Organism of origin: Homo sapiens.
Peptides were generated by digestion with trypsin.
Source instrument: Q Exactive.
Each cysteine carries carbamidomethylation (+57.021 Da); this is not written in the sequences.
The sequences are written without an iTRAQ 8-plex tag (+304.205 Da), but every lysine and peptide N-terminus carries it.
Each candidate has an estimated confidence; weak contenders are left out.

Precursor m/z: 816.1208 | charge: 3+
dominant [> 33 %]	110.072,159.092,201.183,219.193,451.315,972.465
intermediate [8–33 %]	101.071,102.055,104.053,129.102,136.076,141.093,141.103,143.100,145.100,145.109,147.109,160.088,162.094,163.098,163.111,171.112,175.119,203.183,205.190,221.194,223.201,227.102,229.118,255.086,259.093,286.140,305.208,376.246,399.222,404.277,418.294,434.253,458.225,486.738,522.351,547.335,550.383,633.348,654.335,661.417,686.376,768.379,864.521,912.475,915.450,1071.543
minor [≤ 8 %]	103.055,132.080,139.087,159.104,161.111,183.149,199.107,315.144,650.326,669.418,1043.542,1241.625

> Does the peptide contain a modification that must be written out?
No, none to report.

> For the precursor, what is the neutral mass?
2445.341 Da, i.e. (m/z − 1.00728) × 3.

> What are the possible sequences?
AYDNFGVLGLDLWQVK, probability 99%

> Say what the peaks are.
451.315 y1; 550.383 y2; 864.521 y4; 376.246 b1; 654.335 b3; 768.379 b4; 915.450 b5; 972.465 b6; 1071.543 b7; 1241.625 b9; 661.417 y3-NH3; 1043.542 a7; 286.140 internal GLD; 399.222 internal LGLD; 101.071 immonium Q; 136.076 immonium Y; 159.092 immonium W; 305.208 whole tag

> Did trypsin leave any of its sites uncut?
It has none.